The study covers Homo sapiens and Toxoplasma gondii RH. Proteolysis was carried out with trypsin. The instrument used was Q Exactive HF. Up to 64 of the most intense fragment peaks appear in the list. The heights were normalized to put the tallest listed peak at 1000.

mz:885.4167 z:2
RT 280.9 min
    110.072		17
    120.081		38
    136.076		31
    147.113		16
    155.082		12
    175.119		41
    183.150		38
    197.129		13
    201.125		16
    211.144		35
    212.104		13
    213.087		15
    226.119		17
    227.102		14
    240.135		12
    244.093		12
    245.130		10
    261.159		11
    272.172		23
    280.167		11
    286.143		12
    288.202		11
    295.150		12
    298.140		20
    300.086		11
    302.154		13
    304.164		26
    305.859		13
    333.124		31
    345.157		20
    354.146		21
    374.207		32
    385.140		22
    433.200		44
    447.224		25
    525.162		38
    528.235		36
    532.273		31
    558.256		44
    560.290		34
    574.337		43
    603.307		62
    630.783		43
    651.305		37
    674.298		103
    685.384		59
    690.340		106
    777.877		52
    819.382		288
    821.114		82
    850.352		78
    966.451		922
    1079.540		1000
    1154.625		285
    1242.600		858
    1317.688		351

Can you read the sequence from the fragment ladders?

Given a precursor m/z of 885.4167 and a charge of 2+, the neutral mass equals 1768.819 Da.

y-ion series, C-terminus onward, starting at 19.018 (water plus a proton):
y1 175.119: +156.101 = R
y2 304.164: +129.045 = E
y3 433.200: +129.036 = E
y4 532.273: +99.073 = V
y5 603.307: +71.034 = A
y6 690.340: +87.033 = S
y7 819.382: +129.042 = E
y8 966.451: +147.069 = F
y9 1079.540: +113.089 = L/I
y10 1242.600: +163.060 = Y
The last y ion falls 527.23 short of MH+, which corresponds to a stretch of undetermined residues

Putting the steps together: <527.23>YLFESAVEER. This is not a full sequence. Leu and Ile weigh the same, so both are written L.

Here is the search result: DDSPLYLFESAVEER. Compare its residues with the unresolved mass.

DDSPL accounts for the 527.23 gap (calc. 527.223).
Its calculated mass is 1768.816 Da, and the precursor gives 1768.819.

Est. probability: 99%
Peak annotations: 120.08 [Imm-F]; 136.08 [Imm-Y]; 175.12 [y1+]; 183.15 [internal-PL-CO]; 211.14 [internal-PL]; 261.16 [internal-LF]; 300.09 [b3-H2O+]; 304.16 [y2+]; 374.21 [internal-PLY]; 433.20 [y3+]; 528.24 [b5+]; 532.27 [y4+]; 603.31 [y5+]; 690.34 [y6+]; 819.38 [y7+]; 966.45 [y8+]; 1079.54 [y9+]; 1242.60 [y10+]